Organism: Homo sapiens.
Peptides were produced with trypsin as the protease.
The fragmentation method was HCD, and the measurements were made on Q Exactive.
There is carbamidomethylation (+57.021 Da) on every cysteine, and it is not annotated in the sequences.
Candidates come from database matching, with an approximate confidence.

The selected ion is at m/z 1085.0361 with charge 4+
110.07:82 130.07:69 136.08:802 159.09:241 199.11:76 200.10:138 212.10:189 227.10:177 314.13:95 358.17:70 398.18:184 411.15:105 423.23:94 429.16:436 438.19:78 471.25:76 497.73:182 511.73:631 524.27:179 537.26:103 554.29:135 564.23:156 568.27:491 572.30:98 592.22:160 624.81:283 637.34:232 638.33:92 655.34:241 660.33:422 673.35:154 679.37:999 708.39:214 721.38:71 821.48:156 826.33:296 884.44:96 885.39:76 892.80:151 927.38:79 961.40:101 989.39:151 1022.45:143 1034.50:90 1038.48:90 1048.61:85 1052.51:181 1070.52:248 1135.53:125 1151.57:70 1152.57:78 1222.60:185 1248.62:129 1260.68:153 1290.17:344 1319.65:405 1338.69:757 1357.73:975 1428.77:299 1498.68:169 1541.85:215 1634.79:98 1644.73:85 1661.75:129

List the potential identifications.
- AQGTLTTPNWPESDYPPGISCSWHIIAPPDQVIALTFEK: secure

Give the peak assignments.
{"Imm-H": 110.07, "Imm-Y": 136.08, "Imm-W": 159.09, "int. TP": 199.11, "b2": 200.10, "int. PN": 212.10, "int. PE": 227.10, "int. PES": 314.13, "b4": 358.17, "int. PNW": 398.18, "y3": 423.23, "int. PESD": 429.16, "b5": 471.25, "y4": 524.27, "int. PPDQV": 537.26, "b6-H2O": 554.29, "b6": 572.30, "int. PESDY": 592.22, "b7-H2O": 655.34, "b7": 673.35, "y12^2+": 679.37, "y6": 708.39, "y7": 821.48, "b9": 884.44, "y24^3+": 892.80, "y9": 1048.61, "b10-H2O": 1052.51, "b10": 1070.52, "y11": 1260.68, "y23^2+": 1290.17, "y24^2+": 1338.69, "y12": 1357.73, "y13": 1428.77, "b14": 1498.68, "y14": 1541.85, "b15-NH3": 1644.73, "b15": 1661.75}

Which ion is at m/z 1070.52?
Ion b10 is the peak at m/z 1070.52: the first 10 residues (AQGTLTTPNW), charge 1+.